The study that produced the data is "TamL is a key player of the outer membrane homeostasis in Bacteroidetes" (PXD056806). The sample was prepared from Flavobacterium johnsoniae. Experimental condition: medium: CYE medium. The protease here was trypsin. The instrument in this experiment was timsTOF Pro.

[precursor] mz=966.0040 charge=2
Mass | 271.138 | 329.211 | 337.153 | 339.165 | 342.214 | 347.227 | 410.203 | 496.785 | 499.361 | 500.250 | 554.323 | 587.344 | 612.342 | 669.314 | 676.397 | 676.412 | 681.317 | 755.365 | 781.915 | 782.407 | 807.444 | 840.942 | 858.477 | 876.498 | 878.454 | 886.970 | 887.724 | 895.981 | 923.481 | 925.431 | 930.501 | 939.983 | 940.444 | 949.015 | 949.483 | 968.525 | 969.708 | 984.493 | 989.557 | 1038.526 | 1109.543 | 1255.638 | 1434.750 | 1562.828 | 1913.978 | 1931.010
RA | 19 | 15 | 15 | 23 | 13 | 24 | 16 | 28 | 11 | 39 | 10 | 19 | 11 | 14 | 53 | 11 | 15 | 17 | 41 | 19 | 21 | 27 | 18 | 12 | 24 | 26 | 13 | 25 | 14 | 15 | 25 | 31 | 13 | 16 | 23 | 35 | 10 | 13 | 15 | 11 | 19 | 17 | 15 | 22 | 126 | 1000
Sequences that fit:
- AAQVELDNTLAESNKLSK | 90%
Calculated monoisotopic mass: 1930.0007 Da
Error: -3.8 ppm
Bond coverage: 6 of 17
Neutral mass: 1929.993 Da
Stretches of unproven order: A2-Q3, V4-L6, D7-T9, L10-E12, S13-K15, L16-K18
Fragment ions:
* 271.138 = b3
* 347.227 = y3
* 612.342 = b6
* 676.397 = y6
* 840.942 = b16-NH3^2
* 858.477 = y8-H2O
* 925.431 = b9-NH3
* 930.501 = y17^2
* 989.557 = y9
* 1038.526 = b10-NH3
* 1109.543 = b11-NH3
* 1255.638 = b12
* 1931.010 = prec